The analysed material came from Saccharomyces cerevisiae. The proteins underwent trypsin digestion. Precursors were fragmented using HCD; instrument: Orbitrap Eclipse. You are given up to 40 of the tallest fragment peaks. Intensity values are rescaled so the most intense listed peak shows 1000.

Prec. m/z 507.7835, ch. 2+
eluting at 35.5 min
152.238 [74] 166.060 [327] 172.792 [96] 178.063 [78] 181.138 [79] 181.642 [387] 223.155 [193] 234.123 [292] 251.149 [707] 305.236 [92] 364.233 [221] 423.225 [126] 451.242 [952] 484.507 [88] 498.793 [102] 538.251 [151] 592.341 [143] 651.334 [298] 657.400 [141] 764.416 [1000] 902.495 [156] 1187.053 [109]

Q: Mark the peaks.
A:
423.225  y3 +FEK
538.251  y4 +D
651.334  y5 +L
764.416  y6 +L
451.242  y7^2+ +H
251.149  b2 +IH
364.233  b3 +L
592.341  b5 +LD
223.155  a2

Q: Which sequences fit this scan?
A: IHLLDFEK (99%)

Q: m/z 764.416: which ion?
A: The m/z 764.416 peak is y6, meaning the last 6 residues (LLDFEK), charge 1+.

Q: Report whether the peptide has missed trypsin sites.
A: None were missed.

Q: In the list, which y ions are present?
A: y3, y4, y5, y6 and y7.

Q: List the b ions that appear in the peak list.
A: b2, b3 and b5.